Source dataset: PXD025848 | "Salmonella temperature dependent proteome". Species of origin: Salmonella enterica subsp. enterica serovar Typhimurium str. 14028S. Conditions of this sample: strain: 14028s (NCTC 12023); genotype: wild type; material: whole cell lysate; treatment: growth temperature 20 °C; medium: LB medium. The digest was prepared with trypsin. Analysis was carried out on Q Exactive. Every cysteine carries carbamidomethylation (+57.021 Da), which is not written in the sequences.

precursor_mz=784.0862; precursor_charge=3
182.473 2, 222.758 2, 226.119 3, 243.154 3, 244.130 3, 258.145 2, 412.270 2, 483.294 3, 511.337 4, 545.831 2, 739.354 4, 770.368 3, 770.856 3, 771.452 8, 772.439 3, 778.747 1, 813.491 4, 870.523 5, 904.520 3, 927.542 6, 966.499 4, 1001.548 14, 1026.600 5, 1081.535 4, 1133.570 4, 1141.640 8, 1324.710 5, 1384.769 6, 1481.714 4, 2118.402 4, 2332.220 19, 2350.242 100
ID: (carb)-IVRVPYVGVDKDNLSEFTQK
Confidence: 85%
Alternatives: anything else, 15%
PTMs: carbamylation on the N-terminus; Monoisotopic mass: 2349.2329 Da; Precursor mass error: +1.7 ppm; Backbone bonds with an ion: 10 of 19; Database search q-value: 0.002; Precursor neutral mass: 2349.237 Da; Residues whose order the peaks leave open: I1-R3, P5-Y6, N13-L14, S15-K20
Fragment ions:
258.145  y2-NH3
412.270  b3
511.337  b4
739.354  y6
771.452  b6
870.523  b7
927.542  b8
966.499  y8
1026.600  b9
1081.535  y9
1141.640  b10
1384.769  b12
2350.242  prec